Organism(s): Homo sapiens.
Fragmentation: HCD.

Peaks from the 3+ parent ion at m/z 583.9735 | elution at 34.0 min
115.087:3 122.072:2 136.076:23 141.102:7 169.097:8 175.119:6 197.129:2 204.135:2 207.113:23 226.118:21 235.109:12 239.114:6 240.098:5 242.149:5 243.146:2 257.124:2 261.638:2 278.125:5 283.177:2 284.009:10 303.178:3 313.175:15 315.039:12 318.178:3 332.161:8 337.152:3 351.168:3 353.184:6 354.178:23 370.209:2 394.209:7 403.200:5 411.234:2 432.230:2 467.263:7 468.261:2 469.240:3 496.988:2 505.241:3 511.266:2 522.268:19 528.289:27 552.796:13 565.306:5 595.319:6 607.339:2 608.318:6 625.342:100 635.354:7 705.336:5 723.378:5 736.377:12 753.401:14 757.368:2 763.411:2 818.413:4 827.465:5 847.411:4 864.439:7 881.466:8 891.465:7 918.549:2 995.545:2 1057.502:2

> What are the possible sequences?
YAPAPQQLQQPPQQR, probability 0.99

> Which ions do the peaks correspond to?
136.076 is Y immonium; 141.102 is AP-CO internal; 169.097 is AP internal; 175.119 is y1+; 207.113 is a2+; 226.118 is PQ internal; 235.109 is b2+; 242.149 is QL internal; 257.124 is QQ internal; 303.178 is y2+; 313.175 is y5++; 332.161 is b3+; 354.178 is PQQ internal; 370.209 is QQL internal; 394.209 is PAPQ internal; 403.200 is b4+; 467.263 is PQQL internal; 511.266 is y4-NH3+; 522.268 is PAPQQ internal; 528.289 is y4+; 595.319 is PQQLQ internal; 608.318 is y5-NH3+; 625.342 is y5+; 635.354 is PAPQQL internal; 723.378 is PQQLQQ internal; 736.377 is y6-NH3+; 753.401 is y6+; 864.439 is y7-NH3+; 881.466 is y7+

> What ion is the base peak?
m/z 625.342 is labelled y5+, which refers to the last 5 residues (PPQQR), charge 1+.